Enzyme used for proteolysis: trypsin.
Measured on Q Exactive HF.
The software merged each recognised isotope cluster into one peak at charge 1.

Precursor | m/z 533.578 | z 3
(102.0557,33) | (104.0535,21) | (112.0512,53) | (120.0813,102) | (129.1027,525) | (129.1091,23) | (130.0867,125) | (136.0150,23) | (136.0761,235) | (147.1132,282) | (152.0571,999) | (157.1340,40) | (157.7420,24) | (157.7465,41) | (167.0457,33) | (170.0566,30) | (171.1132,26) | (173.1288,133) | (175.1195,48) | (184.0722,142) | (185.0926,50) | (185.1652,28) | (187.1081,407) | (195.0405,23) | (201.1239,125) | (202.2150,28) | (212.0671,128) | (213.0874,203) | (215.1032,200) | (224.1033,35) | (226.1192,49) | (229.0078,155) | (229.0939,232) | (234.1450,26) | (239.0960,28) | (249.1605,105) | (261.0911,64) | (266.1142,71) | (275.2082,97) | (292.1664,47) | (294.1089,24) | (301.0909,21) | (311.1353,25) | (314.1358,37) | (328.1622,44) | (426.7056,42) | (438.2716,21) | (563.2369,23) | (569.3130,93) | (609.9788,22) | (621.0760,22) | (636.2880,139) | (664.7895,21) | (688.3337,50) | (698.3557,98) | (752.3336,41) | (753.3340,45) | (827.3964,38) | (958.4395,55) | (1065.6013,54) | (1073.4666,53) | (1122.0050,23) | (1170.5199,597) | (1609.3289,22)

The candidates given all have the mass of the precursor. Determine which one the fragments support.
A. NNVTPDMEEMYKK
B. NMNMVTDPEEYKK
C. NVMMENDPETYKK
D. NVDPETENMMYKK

NNVTPDMEEMYKK, option A. How many b and y ions does each candidate match? 12 for A, 3 for B, 3 for C and 4 for D.

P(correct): 0.99
Ion assignments:
1170.5199,y9
129.1027,y1-H2O
147.1132,y1
136.0761,immonium Y
229.0939,b2
636.2880,y10^2+
212.0671,b2-NH3
130.0867,y1-NH3
698.3557,y5
275.2082,y2
569.3130,y4
958.4395,y7
1073.4666,y8
328.1622,b3
827.3964,y6
314.1358,int TPD
102.0557,immonium E
311.1353,b3-NH3
104.0535,immonium M
438.2716,y3